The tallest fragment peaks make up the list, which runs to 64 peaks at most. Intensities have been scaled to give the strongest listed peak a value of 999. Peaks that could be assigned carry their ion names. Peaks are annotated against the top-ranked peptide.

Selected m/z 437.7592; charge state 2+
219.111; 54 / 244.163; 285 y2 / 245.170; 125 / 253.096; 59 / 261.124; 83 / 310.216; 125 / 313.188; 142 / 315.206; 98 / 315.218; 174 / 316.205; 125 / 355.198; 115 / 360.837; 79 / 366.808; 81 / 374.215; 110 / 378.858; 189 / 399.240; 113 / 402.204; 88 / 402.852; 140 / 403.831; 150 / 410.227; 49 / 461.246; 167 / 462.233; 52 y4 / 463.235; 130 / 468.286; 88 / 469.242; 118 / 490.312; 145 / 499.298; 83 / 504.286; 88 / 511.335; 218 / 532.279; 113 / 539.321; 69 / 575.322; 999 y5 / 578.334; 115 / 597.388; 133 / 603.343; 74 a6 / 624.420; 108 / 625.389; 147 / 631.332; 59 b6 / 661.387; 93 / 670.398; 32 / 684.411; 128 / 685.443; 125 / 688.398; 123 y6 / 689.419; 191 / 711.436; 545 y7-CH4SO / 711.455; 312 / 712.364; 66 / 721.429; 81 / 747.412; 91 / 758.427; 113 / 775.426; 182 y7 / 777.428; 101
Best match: VSIIM(+15.99)APK (0.99)
Modifications: oxidation on M5 | Monoisotopic mass: 873.4994 Da | Precursor error: +5.1 ppm | Cleavages seen: 5 of 7 | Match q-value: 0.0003 | Organism: Brucella abortus | Order not fixed by the main ion series: M5-A6, P7-K8

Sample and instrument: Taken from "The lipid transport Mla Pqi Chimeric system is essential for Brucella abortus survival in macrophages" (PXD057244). This sample is of Brucella abortus origin. The sample: material: cell lysate; extract: Strep-tag affinity pull-down of MpcA (MagStrep XT beads). The protease here was trypsin. Tandem mass spectra were obtained on timsTOF Pro.